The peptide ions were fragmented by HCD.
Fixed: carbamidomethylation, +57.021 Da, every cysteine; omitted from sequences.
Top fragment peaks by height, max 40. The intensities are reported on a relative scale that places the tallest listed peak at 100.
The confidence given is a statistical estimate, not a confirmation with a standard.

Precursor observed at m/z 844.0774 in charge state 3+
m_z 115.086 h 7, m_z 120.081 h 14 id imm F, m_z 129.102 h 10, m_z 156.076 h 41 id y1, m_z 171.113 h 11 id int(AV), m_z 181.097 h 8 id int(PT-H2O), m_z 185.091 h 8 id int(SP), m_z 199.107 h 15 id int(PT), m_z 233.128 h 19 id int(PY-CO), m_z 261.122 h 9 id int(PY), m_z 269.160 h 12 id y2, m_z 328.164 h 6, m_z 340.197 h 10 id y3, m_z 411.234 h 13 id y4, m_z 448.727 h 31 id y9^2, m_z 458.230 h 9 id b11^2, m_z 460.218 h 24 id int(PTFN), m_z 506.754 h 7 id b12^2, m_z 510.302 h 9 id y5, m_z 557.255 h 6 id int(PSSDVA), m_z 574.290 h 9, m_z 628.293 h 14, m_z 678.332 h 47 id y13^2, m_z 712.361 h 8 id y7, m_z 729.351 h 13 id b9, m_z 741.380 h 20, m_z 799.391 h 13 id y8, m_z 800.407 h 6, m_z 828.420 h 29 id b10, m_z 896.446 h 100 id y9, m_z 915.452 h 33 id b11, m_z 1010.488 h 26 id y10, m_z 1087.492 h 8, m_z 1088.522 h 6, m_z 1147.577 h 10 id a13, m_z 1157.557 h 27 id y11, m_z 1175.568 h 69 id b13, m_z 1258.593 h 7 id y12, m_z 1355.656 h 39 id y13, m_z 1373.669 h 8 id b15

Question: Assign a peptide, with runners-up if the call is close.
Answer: {"SSKGGPGSAVSPYPTFNPSSDVAALH": 0.99}

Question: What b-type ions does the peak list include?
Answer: b9, b10, b11, b12, b13 and b15.